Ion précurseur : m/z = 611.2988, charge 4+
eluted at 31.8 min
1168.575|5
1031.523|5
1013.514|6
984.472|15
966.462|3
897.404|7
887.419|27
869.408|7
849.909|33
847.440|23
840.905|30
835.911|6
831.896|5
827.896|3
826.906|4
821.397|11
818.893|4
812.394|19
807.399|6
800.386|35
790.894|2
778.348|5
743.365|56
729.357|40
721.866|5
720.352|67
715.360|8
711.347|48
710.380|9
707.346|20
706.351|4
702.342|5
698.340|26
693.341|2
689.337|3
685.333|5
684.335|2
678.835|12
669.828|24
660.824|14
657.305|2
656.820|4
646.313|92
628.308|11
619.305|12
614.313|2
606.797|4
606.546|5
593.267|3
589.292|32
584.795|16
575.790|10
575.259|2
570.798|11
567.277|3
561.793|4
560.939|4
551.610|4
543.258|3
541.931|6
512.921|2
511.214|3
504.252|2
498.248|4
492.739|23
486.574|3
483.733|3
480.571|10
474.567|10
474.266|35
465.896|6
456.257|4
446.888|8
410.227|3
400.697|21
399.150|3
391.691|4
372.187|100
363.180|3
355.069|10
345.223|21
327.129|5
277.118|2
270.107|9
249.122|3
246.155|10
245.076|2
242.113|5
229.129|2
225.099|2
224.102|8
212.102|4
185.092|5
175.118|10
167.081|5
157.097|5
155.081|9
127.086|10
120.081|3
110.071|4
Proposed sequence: [Acetyl]-IPTGSGRHPSHSTTPSGPGDEVAR
ID confidence: secure, 99%
Modified residues: acetylation on the N-terminus
Chemical formula: C101H160N34O37
Theoretical neutral mass: 2441.1684 Da
Intensity explained: 49%
Bond coverage: 11 of 23
Protein's organism: Homo sapiens
Precursor neutral mass: 2441.166 Da
Ions assigned:
mz,ion
175.118,y1
246.155,y2
345.223,y3
474.266,y4
589.292,y5
646.313,y6
743.365,y7
372.187,y7^2
800.386,y8
400.697,y8^2
887.419,y9
984.472,y10
492.739,y10^2
543.258,y11^2
567.277,b17^3
229.129,y2-NH3
456.257,y4-H2O
628.308,y6-H2O
363.180,y7-H2O^2
391.691,y8-H2O^2
869.408,y9-H2O
966.462,y10-H2O
483.733,y10-H2O^2
606.797,parent-H2O^4
127.086,GP-CO internal
155.081,GP internal
157.097,PS-CO internal
167.081,PS-H2O internal
185.092,PS internal
212.102,GPG internal
224.102,PSG-H2O internal
225.099,SH internal
242.113,PSG internal
245.076,DE internal
270.107,PGD internal
327.129,GPGD internal
399.150,PGDE internal
511.214,PSGPGD internal
110.071,immonium H

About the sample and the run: The sample originates from Homo sapiens. Fragmentation type: HCD.